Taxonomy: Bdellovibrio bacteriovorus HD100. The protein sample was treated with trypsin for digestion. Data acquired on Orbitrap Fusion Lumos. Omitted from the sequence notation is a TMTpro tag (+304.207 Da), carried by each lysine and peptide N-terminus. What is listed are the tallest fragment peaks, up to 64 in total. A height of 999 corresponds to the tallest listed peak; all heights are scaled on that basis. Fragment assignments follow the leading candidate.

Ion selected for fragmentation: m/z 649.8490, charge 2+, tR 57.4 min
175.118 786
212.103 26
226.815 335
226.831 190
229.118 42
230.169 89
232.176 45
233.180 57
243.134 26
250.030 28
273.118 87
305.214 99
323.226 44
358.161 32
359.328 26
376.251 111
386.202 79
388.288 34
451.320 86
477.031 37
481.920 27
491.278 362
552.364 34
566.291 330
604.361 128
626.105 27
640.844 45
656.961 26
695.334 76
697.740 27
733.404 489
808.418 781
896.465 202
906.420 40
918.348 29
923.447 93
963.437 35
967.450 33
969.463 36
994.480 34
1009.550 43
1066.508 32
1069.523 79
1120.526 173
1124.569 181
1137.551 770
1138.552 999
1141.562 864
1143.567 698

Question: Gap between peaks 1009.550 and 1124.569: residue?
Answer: It works out to 115.019, which fits aspartate (D) (residue mass 115.027).

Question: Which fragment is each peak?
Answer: y1 = 175.118 | y4 = 566.291 | y5 = 695.334 | y6 = 808.418 | y7 = 923.447 | b1 = 376.251 | b2 = 491.278 | b3 = 604.361 | b4 = 733.404 | b5 = 896.465 | b6 = 1009.550 | b7 = 1124.569 | y2-17 = 273.118 | y3-17 = 386.202 | y7-17 = 906.420 | prec-18(2+) = 640.844 | internal DI = 229.118 | internal IE = 243.134 | internal DIE = 358.161 | intact tag = 305.214

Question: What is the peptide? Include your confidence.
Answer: ADIEYLDR
Reliability: 0.99

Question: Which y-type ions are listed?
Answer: y1, y4, y5, y6 and y7.

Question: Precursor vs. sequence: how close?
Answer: The expected m/z is 649.8492, making the error -0.3 ppm.

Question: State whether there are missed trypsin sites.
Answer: Missed cleavages: none.

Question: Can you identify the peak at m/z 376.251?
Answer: That peak, m/z 376.251, is b1: the first residue (A), charge 1+.